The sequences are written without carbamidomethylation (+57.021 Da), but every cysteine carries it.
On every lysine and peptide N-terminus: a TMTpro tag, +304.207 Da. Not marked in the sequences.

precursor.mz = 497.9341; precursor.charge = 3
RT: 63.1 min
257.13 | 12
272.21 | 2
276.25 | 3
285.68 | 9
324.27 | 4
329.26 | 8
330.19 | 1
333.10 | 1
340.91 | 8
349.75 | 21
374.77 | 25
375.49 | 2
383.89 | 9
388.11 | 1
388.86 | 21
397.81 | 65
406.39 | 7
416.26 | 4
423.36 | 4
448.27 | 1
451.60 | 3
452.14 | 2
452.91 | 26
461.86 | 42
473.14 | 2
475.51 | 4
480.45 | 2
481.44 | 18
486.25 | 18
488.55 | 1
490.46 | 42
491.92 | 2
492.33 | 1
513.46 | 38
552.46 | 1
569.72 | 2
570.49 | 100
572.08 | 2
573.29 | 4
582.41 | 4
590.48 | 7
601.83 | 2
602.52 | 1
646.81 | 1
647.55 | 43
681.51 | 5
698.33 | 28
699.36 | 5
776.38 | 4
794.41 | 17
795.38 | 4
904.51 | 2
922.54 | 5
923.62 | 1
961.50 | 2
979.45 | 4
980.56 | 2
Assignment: GLDGFQGPSGPR
Match confidence: 99%
PTMs: only the fixed ones
Elemental formula: C59[13C]7H103N17[15N]2O20
Theoretical neutral mass: 1490.7802 Da
Precursor error: +0.2 ppm
Matched intensity: 81%
Bond coverage: 9 of 11
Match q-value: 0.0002
From protein: Collagen alpha-2(IV) chain (Col4a2, P08122)
Stretches of unproven order: G1-L2, P11-R12
Matched peaks: y5^2 (257.13), y2 (272.21), y6^2 (285.68), y3 (329.26), y7-18^2 (340.91), y7^2 (349.75), b5^2 (397.81), y4 (416.26), y8^2 (423.36), b6-18^2 (452.91), b6^2 (461.86), b2 (475.51), b7-18^2 (481.44), b7^2 (490.46), y5 (513.46), y6 (570.49), b9^2 (582.41), b3 (590.48), b4 (647.55), y7-17 (681.51), y7 (698.33), y7 M+1 (699.36), b5 (794.41), b5 M+1 (795.38), b6 (922.54), b6 M+1 (923.62), b7 (979.45), b7 M+1 (980.56)

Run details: The sample originates from Mus musculus. Proteomics part of a multi-omics study of retinal aging across nine genetically diverse mouse strains (C57BL/6J, 129S1/SvImJ, NZO/HlLtJ, WSB/EiJ, CAST/EiJ, PWK/PhJ, NOD/ShiLtJ, A/J, BALB/cJ) at 4, 12 and 18+ months in both sexes. Retinal samples were randomized into TMTpro 16-plex multiplexes with a pooled carrier channel, so each run mixes strains and ages. Experimental condition: material: retina; mixed conditions: nine mouse strains at 4, 12 and 18 months, both sexes, plus pooled carrier channel. Protease for the digest: trypsin. The fragmentation method was CID, and the measurements were made on Orbitrap Eclipse. Expect fragment mass errors of up to 0.5 m/z.